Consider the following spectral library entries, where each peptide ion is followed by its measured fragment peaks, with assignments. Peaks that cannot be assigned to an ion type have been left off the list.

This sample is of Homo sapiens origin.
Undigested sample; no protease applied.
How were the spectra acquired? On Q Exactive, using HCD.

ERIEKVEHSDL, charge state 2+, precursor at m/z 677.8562
203.068 8 internal SD
225.100 7 internal HS
267.111 7 internal EH
269.126 7 b2-NH3+
286.153 5 b2+
334.163 4 y3+
340.128 4 internal HSD
453.212 6 y4-H2O+
471.223 23 y4+
502.273 13 b8-H2O++
511.278 96 b8++
528.282 9 b4+
545.790 22 b9-H2O++
554.795 62 b9++
582.256 6 y5-H2O+
600.266 13 y5+
603.304 22 b10-H2O++
612.308 100 b10++
613.336 18 y10++
656.378 11 b5+
668.851 97 precursor-H2O++
699.335 5 y6+
727.452 4 a6+
737.436 8 b6-H2O+
755.447 21 b6+
827.432 6 y7+
856.494 5 a7+
884.490 36 b7+
1021.550 12 b8+
1069.560 5 y9+
Conf.: high

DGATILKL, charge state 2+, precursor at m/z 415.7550
88.040 20 a1+
101.072 4 internal GA-CO
129.067 3 internal GA
132.103 23 y1+
145.062 27 a2+
145.098 5 internal AT-CO
155.083 4 internal AT-H2O
173.057 100 b2+
173.093 18 internal AT
187.145 13 internal TI-CO
197.130 3 internal TI-H2O
199.182 7 internal IL-CO
215.141 19 internal TI
216.099 10 a3+
227.177 4 internal IL
242.188 36 y2-H2O+
243.173 5 y2-NH3+
244.095 26 b3+
260.199 60 y2+
268.167 6 internal ATI-H2O
286.179 3 internal ATI
294.212 6 y5++
320.725 6 y6-H2O++
327.132 22 b4-H2O+
328.226 7 internal TIL
345.143 13 b4+
349.236 7 y7-H2O++
373.283 36 y3+
406.750 3 precursor-H2O++
440.217 14 b5-H2O+
458.228 4 b5+
486.369 18 y4+
553.303 3 b6-H2O+
569.406 4 y5-H2O+
587.417 38 y5+
658.454 8 y6+
715.475 5 y7+
Conf.: high